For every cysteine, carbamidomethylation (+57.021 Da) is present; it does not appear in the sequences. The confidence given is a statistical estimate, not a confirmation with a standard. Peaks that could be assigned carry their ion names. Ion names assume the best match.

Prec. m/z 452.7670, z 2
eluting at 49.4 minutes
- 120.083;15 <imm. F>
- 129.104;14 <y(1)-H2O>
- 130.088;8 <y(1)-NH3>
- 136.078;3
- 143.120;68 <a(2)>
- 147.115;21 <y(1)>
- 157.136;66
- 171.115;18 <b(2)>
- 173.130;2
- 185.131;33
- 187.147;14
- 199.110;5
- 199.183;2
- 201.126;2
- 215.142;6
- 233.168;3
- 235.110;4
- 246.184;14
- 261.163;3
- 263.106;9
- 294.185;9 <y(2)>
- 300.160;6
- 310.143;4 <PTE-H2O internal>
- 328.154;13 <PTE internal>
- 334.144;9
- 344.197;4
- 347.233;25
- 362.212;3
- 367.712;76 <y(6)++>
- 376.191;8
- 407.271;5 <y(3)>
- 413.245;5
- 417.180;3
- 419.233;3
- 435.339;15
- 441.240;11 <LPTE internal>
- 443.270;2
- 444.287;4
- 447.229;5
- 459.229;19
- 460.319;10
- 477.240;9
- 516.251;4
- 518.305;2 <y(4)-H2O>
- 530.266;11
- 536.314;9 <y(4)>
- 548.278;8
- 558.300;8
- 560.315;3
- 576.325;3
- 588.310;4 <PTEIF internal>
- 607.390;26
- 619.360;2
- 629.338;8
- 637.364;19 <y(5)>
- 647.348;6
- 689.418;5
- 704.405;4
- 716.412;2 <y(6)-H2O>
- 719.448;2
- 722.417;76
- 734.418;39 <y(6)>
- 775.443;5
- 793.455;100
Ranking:
1) GLPTEIFK: 99%
Modifications: none
Precursor error: +14.2 ppm
Matched intensity: 37%
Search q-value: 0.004
Observed mass: 903.519 Da
Order not fixed by the main ion series: G1-L2

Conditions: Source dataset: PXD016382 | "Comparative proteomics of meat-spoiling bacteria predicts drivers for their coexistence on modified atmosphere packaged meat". Experimental condition: material: bacterial cells; medium: meat simulation medium; time: exponential growth phase. The peptides come from proteins digested with trypsin. The instrument in this experiment was Q Exactive HF-X; ions were fragmented by HCD.